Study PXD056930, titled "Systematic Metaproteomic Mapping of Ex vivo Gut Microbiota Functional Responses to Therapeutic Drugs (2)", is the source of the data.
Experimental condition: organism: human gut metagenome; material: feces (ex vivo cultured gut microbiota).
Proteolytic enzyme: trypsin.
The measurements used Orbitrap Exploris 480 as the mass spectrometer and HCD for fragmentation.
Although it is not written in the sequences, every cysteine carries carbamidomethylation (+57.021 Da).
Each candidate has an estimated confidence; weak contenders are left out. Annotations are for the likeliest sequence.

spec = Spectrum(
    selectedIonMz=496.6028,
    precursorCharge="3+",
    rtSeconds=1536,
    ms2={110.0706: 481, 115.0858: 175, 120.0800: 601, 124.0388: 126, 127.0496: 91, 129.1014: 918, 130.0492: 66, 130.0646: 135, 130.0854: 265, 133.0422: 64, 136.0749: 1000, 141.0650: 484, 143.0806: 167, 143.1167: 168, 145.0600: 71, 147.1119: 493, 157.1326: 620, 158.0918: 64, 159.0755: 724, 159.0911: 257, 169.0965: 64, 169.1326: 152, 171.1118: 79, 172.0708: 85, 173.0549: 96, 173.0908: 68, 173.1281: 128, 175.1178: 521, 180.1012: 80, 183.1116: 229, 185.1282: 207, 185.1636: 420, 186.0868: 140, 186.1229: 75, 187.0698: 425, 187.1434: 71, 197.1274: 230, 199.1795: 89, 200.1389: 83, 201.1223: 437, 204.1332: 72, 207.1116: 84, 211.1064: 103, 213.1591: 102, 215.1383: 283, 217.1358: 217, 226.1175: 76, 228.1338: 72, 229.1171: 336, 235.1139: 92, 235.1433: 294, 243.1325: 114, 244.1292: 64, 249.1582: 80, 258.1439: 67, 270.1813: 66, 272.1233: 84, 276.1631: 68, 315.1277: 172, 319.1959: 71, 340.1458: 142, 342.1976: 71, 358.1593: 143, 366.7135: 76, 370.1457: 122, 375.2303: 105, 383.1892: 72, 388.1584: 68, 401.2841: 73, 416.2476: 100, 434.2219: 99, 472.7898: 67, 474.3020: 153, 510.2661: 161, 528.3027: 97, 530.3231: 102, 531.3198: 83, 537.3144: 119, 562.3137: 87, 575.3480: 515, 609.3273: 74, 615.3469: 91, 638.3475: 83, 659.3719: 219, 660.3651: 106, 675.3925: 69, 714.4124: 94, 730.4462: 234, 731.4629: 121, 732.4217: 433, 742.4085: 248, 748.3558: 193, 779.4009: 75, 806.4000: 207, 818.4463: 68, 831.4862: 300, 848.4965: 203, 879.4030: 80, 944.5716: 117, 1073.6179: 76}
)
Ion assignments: 147.1119 = y1, 319.1959 = y3, 434.2219 = y4, 562.3137 = y5, 675.3925 = y6, 732.4217 = y7, 366.7135 = y7 2+, 831.4862 = y8, 416.2476 = y8 2+, 944.5716 = y9, 472.7898 = y9 2+, 1073.6179 = y10, 537.3144 = y10 2+, 187.0698 = b2, 129.1014 = y1-H2O, 130.0854 = y1-NH3, 200.1389 = y2-H2O, 201.1223 = y2-NH3, 714.4124 = y7-H2O, 528.3027 = y10-H2O 2+, 159.0755 = a2, 270.1813 = int. IVG, 340.1458 = int. EEV-H2O, 342.1976 = int. VEI, 358.1593 = int. EEV
Top hit: GEEVEIVGIKDTAK
Chance of being right: 99%
Other possibilities: none in contention
Elemental formula: C64H110N16O24
Explained intensity: 30%
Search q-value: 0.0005
Measured neutral mass: 1486.787 Da
Peptide ends: one end was not made by the enzyme